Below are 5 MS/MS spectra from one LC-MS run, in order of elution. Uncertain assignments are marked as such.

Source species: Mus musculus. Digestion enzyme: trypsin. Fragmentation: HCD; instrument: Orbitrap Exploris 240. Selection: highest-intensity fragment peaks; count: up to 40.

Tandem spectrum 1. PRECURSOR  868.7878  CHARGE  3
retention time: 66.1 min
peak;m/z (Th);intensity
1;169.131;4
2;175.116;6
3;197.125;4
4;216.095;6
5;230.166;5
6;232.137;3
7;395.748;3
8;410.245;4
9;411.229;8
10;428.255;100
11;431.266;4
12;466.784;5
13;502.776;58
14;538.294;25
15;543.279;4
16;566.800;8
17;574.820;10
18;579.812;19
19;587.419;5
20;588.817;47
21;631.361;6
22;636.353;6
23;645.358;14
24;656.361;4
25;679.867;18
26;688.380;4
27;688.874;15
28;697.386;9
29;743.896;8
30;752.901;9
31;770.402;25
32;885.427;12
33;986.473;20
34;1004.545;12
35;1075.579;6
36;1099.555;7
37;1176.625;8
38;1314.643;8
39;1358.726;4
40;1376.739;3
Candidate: [+229.1629]-K[+229.1629]AC[+57.0215]ADATLSQITN[+0.9840]NIDPVGR with an M+1 precursor (0.90)
Theoretical neutral mass: 2602.3790 Da
Intensity explained: 91%
Protein's organism: Mus musculus
Observed mass: 2603.342 Da (M+1 peak)
Peaks accounted for: 428.255 y4, 502.776 b5^2, 588.817 b7^2, 538.294 b6^2, 770.402 y7, 986.473 y9, 579.812 b7-H2O^2, 679.867 b9-H2O^2, 688.874 b9^2, 645.358 b8^2, 885.427 y8, 1004.545 b5, 752.901 b10^2, 743.896 b10-H2O^2, 1176.625 b7, 1314.643 y12, 411.229 y4-NH3, 1099.555 y10, 216.095 internal-SQ, 175.116 y1, 636.353 b8-H2O^2, 1075.579 b6, 230.166 whole tag, 587.419 b1, 543.279 y5, 169.131 internal-PV-CO, 410.245 y4-H2O, 656.361 y6, 197.125 internal-PV, 1358.726 b9-H2O, 232.137 y2, 1376.739 b9

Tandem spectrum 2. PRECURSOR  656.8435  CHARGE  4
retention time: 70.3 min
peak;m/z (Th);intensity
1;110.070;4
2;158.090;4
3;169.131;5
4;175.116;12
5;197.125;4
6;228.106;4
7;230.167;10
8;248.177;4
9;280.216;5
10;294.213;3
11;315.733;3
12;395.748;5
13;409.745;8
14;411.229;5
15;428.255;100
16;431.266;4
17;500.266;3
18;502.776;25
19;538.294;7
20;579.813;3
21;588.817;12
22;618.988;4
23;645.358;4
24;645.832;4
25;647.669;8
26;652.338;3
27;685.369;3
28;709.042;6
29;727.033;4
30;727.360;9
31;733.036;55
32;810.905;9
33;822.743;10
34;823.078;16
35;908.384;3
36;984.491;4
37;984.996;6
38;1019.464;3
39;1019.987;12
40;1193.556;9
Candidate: [+229.1629]-K[+229.1629]AC[+57.0215]ADATLSQITNNIDPVGR plus a sodium ion in place of a proton (+21.982 Da), site not determined (0.40) / something unlisted (0.60)
Observed mass: 2623.345 Da
Peaks accounted for: 428.255 y4, 502.776 b5^2, 175.116 y1, 588.817 b7^2, 230.167 whole tag, 810.905 y15^2, 409.745 b3^2, 538.294 b6^2, 411.229 y4-NH3, 169.131 internal-PV-CO, 197.125 internal-PV, 645.358 b8^2, 158.090 y1-NH3, 1019.464 y19^2, 294.213 b1^2, 652.338 precursor-H2O^4, 579.813 b7-H2O^2

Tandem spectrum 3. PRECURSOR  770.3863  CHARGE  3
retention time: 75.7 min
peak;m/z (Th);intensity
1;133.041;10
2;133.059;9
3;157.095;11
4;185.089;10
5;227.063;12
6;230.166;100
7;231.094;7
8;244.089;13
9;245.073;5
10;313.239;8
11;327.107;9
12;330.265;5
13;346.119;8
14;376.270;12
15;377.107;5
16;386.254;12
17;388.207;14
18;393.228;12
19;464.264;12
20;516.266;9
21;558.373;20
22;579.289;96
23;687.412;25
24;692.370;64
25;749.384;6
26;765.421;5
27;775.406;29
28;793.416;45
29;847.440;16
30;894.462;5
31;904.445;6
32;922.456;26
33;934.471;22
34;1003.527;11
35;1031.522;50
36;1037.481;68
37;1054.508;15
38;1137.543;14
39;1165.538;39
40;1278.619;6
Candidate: [+229.1629]-YADLTEDQLPSC[+57.0215]ES[-18.0106]LK[+229.1629] (0.85) / something unlisted (0.15)
Theoretical neutral mass: 2308.1663 Da
Precursor mass error: -12.6 ppm
Intensity explained: 90%
Protein's organism: Mus musculus
Observed mass: 2308.137 Da
Peaks accounted for: 230.166 whole tag, 579.289 b3, 1037.481 b7, 692.370 b4, 1031.522 y7, 793.416 b5, 1165.538 b8, 775.406 b5-H2O, 922.456 b6, 687.412 y4, 934.471 y6, 558.373 y3, 847.440 y5, 1137.543 a8, 244.089 internal-DQ, 393.228 b1, 464.264 b2, 376.270 y1, 227.063 internal-ED-H2O, 157.095 internal-PS-CO, 133.041 Imm-C(cam), 185.089 internal-PS, 516.266 y7^2, 346.119 internal-TED, 231.094 internal-TE, 1278.619 b9, 904.445 b6-H2O, 765.421 a5, 377.107 internal-SC[+57.0215]E, 894.462 a6, 245.073 internal-ED

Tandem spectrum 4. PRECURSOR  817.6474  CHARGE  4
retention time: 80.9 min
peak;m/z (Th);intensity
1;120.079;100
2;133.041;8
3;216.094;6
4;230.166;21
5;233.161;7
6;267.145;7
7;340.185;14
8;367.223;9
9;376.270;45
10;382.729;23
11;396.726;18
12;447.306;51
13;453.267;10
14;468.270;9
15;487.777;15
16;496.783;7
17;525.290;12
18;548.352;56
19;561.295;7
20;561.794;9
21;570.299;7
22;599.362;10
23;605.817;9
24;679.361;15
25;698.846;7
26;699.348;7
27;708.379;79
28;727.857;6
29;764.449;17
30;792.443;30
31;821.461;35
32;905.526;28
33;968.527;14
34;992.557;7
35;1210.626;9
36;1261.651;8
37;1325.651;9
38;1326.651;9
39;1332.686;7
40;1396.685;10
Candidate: [+229.1629]-HTGPGILSM[+15.9949]AN[+0.9840]AGPNTN[+0.9840]GSQFFIC[+57.0215]TAK[+229.1629] (0.75) / [+229.1629]-HTGPGILSM[+15.9949]AN[+0.9840]AGPN[+0.9840]TNGSQFFIC[+57.0215]TAK[+229.1629] (0.15)
Protein's organism: Mus musculus
Observed mass: 3266.560 Da
Peaks accounted for under the best match: 120.079 Imm-F, 708.379 y4, 548.352 y3, 447.306 y2, 376.270 y1, 821.461 y5, 792.443 b6, 905.526 b7, 230.166 whole tag, 396.726 b6^2, 764.449 a6, 679.361 b5, 487.777 b8-H2O^2, 340.185 b5^2, 968.527 y6, 525.290 b3, 1396.685 b12, 453.267 b7^2, 1326.651 b11+i, 561.794 b9-H2O^2+i, 367.223 b1, 1325.651 b11, 1210.626 b10, 605.817 b10^2, 468.270 b2, 1261.651 b11-CH4SO, 133.041 Imm-C(cam), 992.557 b8, 561.295 b9-H2O^2, 570.299 b9^2, 699.348 b12^2+i, 1332.686 b12-CH4SO, 496.783 b8^2, 698.846 b12^2, 216.094 internal-NT

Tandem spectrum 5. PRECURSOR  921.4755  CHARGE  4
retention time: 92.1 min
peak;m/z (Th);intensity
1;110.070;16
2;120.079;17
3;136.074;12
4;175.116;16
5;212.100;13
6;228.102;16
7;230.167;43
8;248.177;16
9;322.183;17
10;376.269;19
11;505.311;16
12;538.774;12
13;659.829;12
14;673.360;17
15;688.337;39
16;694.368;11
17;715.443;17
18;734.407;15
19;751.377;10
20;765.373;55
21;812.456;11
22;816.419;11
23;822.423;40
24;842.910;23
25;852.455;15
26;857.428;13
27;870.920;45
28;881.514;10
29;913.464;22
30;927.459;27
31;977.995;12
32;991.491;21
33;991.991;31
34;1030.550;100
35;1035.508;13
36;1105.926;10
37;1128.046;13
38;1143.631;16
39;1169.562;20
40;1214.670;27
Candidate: [+229.1629]-QTVN[+0.9840]RGGGGFGGGPGPGGLQSGQTIALPAQGLIEFR with an M+1 precursor (0.85) / something unlisted (0.15)
Theoretical neutral mass: 3680.9226 Da
Intensity explained: 61%
Protein's organism: Mus musculus
Observed mass: 3681.873 Da (M+1 peak)
Peaks accounted for: 1030.550 y9, 765.373 b15^2, 870.920 b18^2, 230.167 whole tag, 688.337 b13^2, 991.991 b20^2+i, 927.459 b19^2, 1214.670 y11, 991.491 b20^2, 1169.562 b24-NH3^2, 120.079 Imm-F, 322.183 y2, 673.360 b4, 175.116 y1, 1143.631 y10, 734.407 y6, 212.100 internal-GGP, 659.829 b12^2